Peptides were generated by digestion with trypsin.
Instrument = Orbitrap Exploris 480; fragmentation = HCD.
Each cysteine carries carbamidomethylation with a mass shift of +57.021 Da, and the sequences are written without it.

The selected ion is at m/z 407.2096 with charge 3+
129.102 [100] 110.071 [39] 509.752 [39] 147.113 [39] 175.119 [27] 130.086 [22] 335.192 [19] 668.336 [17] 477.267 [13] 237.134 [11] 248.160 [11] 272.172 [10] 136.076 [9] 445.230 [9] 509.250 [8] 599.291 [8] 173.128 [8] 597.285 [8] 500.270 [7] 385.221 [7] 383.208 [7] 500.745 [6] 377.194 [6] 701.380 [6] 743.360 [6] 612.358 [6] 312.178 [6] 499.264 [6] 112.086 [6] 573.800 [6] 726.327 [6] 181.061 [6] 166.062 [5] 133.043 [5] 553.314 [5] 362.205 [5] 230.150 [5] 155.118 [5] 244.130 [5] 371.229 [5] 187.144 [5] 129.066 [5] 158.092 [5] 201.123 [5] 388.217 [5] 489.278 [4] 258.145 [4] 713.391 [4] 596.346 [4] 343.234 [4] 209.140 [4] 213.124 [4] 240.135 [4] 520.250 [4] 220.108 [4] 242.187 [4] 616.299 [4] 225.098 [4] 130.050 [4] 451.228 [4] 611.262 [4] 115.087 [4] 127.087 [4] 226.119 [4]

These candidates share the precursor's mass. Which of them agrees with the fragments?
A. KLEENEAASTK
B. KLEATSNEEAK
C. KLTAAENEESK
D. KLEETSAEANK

It's A: KLEENEAASTK. Count of matched b and y ions: 8 for A, 3 for B, 3 for C and 4 for D.

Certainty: 99%
Interpreted peaks:
- y1, 147.113
- y2, 248.160
- y3, 335.192
- y5, 477.267
- b2, 242.187
- b3, 371.229
- b4, 500.270
- b6, 743.360
- y1-H2O, 129.102
- y1-NH3, 130.086
- y2-H2O, 230.150
- y4-H2O, 388.217
- b5-NH3, 597.285
- b6-NH3, 726.327
- a3, 343.234